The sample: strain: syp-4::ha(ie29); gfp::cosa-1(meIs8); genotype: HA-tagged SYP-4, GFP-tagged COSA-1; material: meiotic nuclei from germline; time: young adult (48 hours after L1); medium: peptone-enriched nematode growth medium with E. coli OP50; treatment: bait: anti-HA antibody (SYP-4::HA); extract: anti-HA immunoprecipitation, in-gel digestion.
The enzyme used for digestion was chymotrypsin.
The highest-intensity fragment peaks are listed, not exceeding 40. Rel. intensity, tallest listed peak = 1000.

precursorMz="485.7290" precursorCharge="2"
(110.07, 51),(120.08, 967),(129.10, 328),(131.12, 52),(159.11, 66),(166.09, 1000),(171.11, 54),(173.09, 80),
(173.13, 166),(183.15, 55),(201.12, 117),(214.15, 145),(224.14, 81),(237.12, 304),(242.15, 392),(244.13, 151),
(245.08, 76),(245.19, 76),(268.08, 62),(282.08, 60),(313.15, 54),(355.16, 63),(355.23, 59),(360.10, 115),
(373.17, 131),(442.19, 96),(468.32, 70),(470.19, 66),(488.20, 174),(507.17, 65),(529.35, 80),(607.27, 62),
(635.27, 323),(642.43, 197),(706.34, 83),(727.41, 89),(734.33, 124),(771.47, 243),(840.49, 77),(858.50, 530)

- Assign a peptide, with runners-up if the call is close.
  1. KDEDFVAF (0.99)

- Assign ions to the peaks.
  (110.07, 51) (n/a),(120.08, 967) (imm. F),(129.10, 328) (n/a),(131.12, 52) (n/a),(159.11, 66) (n/a),(166.09, 1000) (y1),(171.11, 54) (internal VA),(173.09, 80) (n/a),
(173.13, 166) (n/a),(183.15, 55) (n/a),(201.12, 117) (n/a),(214.15, 145) (n/a),(224.14, 81) (n/a),(237.12, 304) (y2),(242.15, 392) (n/a),(244.13, 151) (b2),
(245.08, 76) (internal DE),(245.19, 76) (n/a),(268.08, 62) (n/a),(282.08, 60) (n/a),(313.15, 54) (n/a),(355.16, 63) (b3-H2O),(355.23, 59) (n/a),(360.10, 115) (internal DED),
(373.17, 131) (b3),(442.19, 96) (n/a),(468.32, 70) (n/a),(470.19, 66) (b4-H2O),(488.20, 174) (b4),(507.17, 65) (internal DEDF),(529.35, 80) (n/a),(607.27, 62) (a5),
(635.27, 323) (b5),(642.43, 197) (n/a),(706.34, 83) (a6),(727.41, 89) (n/a),(734.33, 124) (b6),(771.47, 243) (n/a),(840.49, 77) (n/a),(858.50, 530) (n/a)

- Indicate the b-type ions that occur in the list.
  b2, b3, b4, b5 and b6.